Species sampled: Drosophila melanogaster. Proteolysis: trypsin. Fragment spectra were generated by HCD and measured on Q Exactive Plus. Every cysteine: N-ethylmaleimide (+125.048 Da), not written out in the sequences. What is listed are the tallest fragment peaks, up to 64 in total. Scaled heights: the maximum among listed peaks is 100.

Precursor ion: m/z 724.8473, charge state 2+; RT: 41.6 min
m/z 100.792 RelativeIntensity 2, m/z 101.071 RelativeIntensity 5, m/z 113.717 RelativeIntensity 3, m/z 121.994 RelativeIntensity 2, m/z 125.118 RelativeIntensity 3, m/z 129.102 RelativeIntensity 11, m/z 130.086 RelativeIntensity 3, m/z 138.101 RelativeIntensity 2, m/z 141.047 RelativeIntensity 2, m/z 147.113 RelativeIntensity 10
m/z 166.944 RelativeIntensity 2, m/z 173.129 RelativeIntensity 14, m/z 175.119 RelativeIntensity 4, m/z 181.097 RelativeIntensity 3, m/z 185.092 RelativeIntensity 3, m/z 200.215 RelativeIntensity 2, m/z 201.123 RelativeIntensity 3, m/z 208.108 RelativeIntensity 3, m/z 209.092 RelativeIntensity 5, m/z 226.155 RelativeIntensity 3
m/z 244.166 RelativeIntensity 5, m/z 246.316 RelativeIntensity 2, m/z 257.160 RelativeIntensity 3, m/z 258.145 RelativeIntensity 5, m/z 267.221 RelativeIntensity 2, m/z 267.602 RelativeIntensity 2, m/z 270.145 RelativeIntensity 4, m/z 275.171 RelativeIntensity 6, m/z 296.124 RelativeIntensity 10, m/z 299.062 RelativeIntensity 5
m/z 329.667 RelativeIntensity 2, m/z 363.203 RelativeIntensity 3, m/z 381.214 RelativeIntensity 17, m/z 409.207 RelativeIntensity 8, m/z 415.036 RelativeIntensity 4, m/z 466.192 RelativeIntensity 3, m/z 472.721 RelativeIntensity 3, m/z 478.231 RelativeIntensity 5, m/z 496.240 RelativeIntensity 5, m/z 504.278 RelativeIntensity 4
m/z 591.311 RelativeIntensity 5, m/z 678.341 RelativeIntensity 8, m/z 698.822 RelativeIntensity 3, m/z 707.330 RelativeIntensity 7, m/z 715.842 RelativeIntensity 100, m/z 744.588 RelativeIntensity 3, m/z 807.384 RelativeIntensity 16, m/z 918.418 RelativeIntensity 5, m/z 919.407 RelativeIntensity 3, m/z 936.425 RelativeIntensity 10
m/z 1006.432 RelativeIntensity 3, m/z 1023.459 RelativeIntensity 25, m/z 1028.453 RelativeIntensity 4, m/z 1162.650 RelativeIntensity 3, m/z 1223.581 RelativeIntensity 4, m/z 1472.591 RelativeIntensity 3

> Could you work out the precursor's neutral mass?
Neutral mass = 2 × (m/z − 1.00728) = 1447.680 Da.

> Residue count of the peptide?
Number of residues: 13.

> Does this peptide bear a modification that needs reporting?
No, none to report.

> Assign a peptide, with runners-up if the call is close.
{"QPSLSEESSTQQK": "near certain, 99%"}

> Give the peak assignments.
| m/z | ion |
|---|---|
| 101.07 | a(1) |
| 129.10 | y(1)-H2O |
| 130.09 | y(1)-NH3 |
| 147.11 | y(1) |
| 173.13 | internal SL-CO |
| 185.09 | internal PS |
| 201.12 | internal SL |
| 208.11 | b(2)-H2O |
| 209.09 | b(2)-NH3 |
| 257.16 | y(2)-H2O |
| 258.15 | y(2)-NH3 |
| 275.17 | y(2) |
| 296.12 | b(3)-NH3 |
| 409.21 | b(4)-NH3 |
| 496.24 | b(5)-NH3 |
| 504.28 | y(4) |
| 591.31 | y(5) |
| 678.34 | y(6) |
| 715.84 | parent-H2O 2+ |
| 807.38 | y(7) |
| 918.42 | y(8)-H2O |
| 919.41 | y(8)-NH3 |
| 936.43 | y(8) |
| 1006.43 | y(9)-NH3 |
| 1023.46 | y(9) |
| 1028.45 | b(10)-H2O |
| 1223.58 | y(11) |

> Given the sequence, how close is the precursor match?
Calculated m/z: 724.8468; error: +0.7 ppm.